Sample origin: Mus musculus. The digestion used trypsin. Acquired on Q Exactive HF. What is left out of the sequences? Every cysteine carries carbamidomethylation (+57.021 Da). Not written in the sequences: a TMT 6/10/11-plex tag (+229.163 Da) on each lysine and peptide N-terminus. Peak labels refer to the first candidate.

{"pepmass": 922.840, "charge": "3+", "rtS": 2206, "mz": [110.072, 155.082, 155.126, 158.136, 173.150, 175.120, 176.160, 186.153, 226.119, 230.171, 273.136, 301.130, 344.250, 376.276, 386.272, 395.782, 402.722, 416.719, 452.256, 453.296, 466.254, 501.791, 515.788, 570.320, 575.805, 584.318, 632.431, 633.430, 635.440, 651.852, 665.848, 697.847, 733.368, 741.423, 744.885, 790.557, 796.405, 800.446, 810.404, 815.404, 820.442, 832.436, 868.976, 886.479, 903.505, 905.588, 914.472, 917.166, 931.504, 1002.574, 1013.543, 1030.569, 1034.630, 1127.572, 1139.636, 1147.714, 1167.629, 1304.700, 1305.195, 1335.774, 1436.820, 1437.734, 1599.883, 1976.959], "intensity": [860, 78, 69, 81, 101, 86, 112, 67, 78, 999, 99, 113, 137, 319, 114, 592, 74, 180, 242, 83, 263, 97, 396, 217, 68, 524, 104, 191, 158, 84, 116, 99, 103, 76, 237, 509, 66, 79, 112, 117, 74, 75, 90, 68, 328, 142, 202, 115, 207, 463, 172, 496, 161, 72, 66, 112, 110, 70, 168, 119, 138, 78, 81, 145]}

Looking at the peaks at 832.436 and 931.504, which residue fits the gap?
The gap amounts to 99.068; the matching residue is valine (V) at residue mass 99.068.

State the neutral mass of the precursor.
The calculation (m/z − 1.00728) × 3 returns 2765.498 Da.

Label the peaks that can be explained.
376.276 is y1 +K, 790.557 is y3 +GK, 395.782 is y3^2, 905.588 is y4 +D, 453.296 is y4^2, 1034.630 is y5 +E, 1147.714 is y6 +L, 1335.774 is y8 +GM, 1436.820 is y9 +T, 1599.883 is y10 +Y, 800.446 is y10^2, 868.976 is y11^2 +H, 386.272 is b1 +R, 832.436 is b5, 416.719 is b5^2, 931.504 is b6 +V, 466.254 is b6^2, 1030.569 is b7 +V, 515.788 is b7^2, 1167.629 is b8 +H, 584.318 is b8^2, 665.848 is b9^2 +Y, 744.885 is b11^2 +TG, 810.404 is b12^2 +M, 1976.959 is b15 +LED, 815.404 is b5-NH3, 914.472 is b6-NH3, 1013.543 is b7-NH3, 575.805 is b8-NH3^2, 903.505 is a6, 1002.574 is a7, 1139.636 is a8, 917.166 is precursor-NH3^3, 273.136 is internal HY-CO, 301.130 is internal HY, 110.072 is imm. H, 230.171 is tag ion

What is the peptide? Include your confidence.
  RGQTCVVHYTGMLEDGKK (almost certain)

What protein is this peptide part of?
Peptidyl-prolyl cis-trans isomerase FKBP1A (Fkbp1a, P26883), residues 19 to 36.

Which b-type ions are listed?
b1, b5, b6, b7, b8, b9, b11, b12 and b15.

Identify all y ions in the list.
y1, y3, y4, y5, y6, y8, y9, y10 and y11.

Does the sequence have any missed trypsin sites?
No cut occurred after R1 and K17, so the count is 2.